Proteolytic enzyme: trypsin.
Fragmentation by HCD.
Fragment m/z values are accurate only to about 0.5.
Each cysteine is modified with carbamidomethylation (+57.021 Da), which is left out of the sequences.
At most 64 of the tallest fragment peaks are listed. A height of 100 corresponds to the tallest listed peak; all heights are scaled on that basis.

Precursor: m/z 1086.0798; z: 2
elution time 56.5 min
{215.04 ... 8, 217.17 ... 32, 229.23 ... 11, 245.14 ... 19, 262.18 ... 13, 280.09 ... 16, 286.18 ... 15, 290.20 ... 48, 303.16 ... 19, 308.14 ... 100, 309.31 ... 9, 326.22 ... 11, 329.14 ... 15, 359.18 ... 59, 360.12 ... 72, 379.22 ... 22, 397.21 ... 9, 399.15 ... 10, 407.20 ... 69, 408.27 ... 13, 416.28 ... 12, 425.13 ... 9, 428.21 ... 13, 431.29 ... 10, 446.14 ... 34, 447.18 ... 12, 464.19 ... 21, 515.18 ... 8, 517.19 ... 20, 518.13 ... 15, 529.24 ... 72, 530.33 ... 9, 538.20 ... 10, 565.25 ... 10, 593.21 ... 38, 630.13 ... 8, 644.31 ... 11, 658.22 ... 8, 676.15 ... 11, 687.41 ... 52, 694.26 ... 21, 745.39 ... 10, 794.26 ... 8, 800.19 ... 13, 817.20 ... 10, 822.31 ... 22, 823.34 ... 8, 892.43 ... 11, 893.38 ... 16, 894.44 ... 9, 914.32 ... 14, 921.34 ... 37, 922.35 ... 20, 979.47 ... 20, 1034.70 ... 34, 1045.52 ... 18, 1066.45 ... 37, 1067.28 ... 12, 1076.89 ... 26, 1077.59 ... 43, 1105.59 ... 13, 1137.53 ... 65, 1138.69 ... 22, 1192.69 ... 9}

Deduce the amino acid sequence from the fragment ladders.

The precursor appears at m/z 1086.0798 with charge 2+; its neutral mass is 2170.145 Da.

In the y series, reading runs from the C-terminus and begins at water plus a proton (19.018):
y2 303.16: +284.14 = a gap that could be F + H, or H + M(+15.99), or K/Q + R
y3 416.28: +113.12 = L/I
y4 529.24: +112.96 = L/I
y5 644.31: +115.07 = D
y6 745.39: +101.08 = T
y7 892.43: +147.04 = F
y8 979.47: +87.04 = S
y9 1066.45: +86.98 = S
y10 1137.53: +71.08 = A
Taking the last y ion from MH+ leaves 1033.62 = an unresolved gap

b series, read from the N-terminus, beginning at a proton (1.007):
b? 308.14: +307.13 = a gap that could be C(+57.02) + F, or C(+57.02) + M(+15.99)
b? 407.20: +99.06 = V
b? 464.19: +56.99 = G
b? 593.21: +129.02 = E
b? 694.26: +101.05 = T
b? 822.31: +128.05 = K/Q
b? 921.34: +99.03 = V
b? 1105.59: +184.25 = a gap that could be A + L/I, or P + S
b? 1192.69: +87.10 = S

Across the two ladders, b 921.34 to the complement of y 1137.53: 113.29 = L/I

The steps fix <307.13>VGET(K/Q)VLASSFTDLL<284.14>, where a mass stands for residues that they leave open. L stands for leucine or isoleucine, which have the same mass.

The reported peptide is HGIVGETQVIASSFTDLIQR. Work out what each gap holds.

The gap of 307.13 is HGI, calculated 307.164.
The gap of 284.14 is QR, calculated 284.160.
The whole peptide comes to 2170.138 Da, against 2170.145 measured.

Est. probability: 0.99
Fragment annotation: 280.09 a3; 303.16 y2; 308.14 b3; 379.22 a4; 399.15 y3-NH3; 407.20 b4; 408.27 b4 isotope; 416.28 y3; 446.14 b5-H2O; 447.18 b5-H2O isotope; 464.19 b5; 529.24 y4; 530.33 y4 isotope; 565.25 a6; 593.21 b6; 644.31 y5; 694.26 b7; 745.39 y6; 794.26 a8; 822.31 b8; 823.34 b8 isotope; 892.43 y7; 893.38 a9; 921.34 b9; 922.35 b9 isotope; 979.47 y8; 1066.45 y9; 1067.28 y9 isotope; 1076.89 prec-H2O++; 1105.59 b11; 1137.53 y10; 1138.69 y10 isotope; 1192.69 b12